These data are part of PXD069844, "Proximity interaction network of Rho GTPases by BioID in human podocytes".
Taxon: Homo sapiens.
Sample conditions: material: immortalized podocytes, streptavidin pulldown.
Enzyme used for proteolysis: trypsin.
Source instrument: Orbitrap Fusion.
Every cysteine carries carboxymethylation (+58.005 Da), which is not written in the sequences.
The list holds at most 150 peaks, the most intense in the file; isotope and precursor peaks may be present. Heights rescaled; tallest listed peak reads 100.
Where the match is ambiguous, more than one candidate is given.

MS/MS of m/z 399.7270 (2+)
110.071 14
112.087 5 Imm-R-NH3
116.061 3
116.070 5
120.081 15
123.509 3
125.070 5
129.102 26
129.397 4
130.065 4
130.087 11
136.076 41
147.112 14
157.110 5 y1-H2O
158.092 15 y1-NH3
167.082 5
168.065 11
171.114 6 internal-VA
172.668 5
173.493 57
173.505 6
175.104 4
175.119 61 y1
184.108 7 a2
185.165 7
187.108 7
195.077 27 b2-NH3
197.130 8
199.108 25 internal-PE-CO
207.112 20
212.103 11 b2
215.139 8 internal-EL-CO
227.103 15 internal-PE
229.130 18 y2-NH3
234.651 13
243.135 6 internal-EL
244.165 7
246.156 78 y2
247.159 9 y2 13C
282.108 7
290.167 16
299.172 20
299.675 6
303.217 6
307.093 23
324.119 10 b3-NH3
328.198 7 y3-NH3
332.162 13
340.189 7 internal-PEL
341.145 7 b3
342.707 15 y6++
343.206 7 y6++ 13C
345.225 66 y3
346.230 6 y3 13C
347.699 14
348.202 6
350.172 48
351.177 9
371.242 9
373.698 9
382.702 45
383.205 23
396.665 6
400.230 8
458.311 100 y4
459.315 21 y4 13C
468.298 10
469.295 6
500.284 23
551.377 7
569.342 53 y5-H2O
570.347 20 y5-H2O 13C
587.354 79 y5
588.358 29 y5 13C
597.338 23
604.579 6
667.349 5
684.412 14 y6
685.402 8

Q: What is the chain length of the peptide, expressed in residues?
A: The peptide has 7 residues.

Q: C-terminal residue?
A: R, that is, arginine.

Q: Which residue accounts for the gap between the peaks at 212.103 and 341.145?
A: The spacing of 129.042 matches glutamate (E), whose residue mass is 129.043.

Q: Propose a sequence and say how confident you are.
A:
1) NPELVAR: very likely, 95%

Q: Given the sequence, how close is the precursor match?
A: Compared with the calculated m/z (399.7271), the error amounts to -0.1 ppm.

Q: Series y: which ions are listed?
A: y1, y2, y3, y4, y5 and y6.

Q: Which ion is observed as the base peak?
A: Identity of m/z 458.311: y4 - the last 4 residues (LVAR), charge 1+.

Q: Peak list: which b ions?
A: b2 and b3.